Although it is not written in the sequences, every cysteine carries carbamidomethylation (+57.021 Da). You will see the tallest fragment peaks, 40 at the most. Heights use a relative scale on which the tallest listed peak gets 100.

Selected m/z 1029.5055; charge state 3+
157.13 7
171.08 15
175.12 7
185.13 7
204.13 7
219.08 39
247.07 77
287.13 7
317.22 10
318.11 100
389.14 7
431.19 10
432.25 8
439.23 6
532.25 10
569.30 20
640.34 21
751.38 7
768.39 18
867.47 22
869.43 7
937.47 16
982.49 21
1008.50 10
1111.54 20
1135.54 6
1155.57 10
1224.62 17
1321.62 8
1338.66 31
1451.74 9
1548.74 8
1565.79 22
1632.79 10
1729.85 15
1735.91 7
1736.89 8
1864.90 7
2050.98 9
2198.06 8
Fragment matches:
- y(4), 532.25
- y(15)^2, 768.39
- y(22)-NH3^2, 1111.54
- y(16), 1632.79
- y(17), 1729.85
Possible sequences:
* DNWVFWAMLPPPPPPLPSPAAGSEPCQK [60%]
* EDLGLAYSSWVCSRLQAPAVERATSYR isolated at M+1 [10%]
The fragments do not clearly separate these candidates.
Precursor neutral mass: 3085.495 Da

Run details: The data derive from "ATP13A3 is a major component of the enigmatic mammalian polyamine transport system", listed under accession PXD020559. The sample was prepared from Cricetulus griseus. Conditions of this sample: strain: CHO cells; material: cells; extract: membrane fraction. The digest was prepared with trypsin. Data were collected on Q Exactive HF. Fragment peaks have been charge-reduced to 1+ wherever their charge could be determined.